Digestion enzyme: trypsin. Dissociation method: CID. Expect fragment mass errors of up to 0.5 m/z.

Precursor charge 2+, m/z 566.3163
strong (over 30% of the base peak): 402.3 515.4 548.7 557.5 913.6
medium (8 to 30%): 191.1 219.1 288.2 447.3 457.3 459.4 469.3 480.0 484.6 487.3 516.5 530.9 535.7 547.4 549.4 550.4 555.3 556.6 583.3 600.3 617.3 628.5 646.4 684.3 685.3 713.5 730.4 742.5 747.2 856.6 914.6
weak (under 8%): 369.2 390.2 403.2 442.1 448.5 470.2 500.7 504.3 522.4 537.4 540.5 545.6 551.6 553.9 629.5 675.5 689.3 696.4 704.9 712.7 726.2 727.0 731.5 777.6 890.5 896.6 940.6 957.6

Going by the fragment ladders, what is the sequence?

Precursor m/z 566.3163, charge 2+, neutral mass 1130.618 Da.

y ladder as read from the C-terminus, with water plus a proton (19.018) as the base:
y2 288.2: +269.2 = possibly L/I + R (order not shown)
y3 402.3: +114.1 = N
y4 515.4: +113.1 = L/I
y5 628.5: +113.1 = L/I
y6 742.5: +114.0 = N
y7 856.6: +114.1 = N
y8 913.6: +57.0 = G
Final y -> MH+: 218.0 = possibly A + F, or A + M(+15.99), or C + D, or M + S (order not shown)

b series, read from the N-terminus, starting from a proton (1.007):
b2 219.1: +218.1 = possibly A + F, or A + M(+15.99), or C + D, or M + S (order not shown)
b4 390.2: +171.1 = possibly G + N (order not shown)
b5 504.3: +114.1 = N
b6 617.3: +113.0 = L/I
b7 730.4: +113.1 = L/I
b9 957.6: +227.2 = possibly A + R, or K/Q + V, or L/I + N (order not shown)
Step from the last b ion to MH+ less water: 156.0 = R

Joining the ladders at b 957.6 and y 288.2: 113.2 = L/I

Partial sequence: {218.1}GNNLLNLR. Read L as L or I.

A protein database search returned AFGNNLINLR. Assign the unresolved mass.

- AF: calculated 218.106, observed 218.1
The whole peptide comes to 1130.620 Da, against 1130.618 measured.

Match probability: 0.99
Marked peaks:
parent-H2O++ 557.5
y8 913.6
y4 515.4
y3 402.3
y5 628.5
y9++ 530.9
b6-NH3 600.3
b7-NH3 713.5
y6 742.5
y4 isotope 516.5
b7 730.4
y8 isotope 914.6
b6 617.3
b5-NH3 487.3
y8++ 457.3
y2 288.2
b2 219.1
a2 191.1
y7 856.6
y8-NH3 896.6
y3 isotope 403.2
b5 504.3
b9-NH3 940.6
b9 957.6
b4 390.2
b7 isotope 731.5
y5 isotope 629.5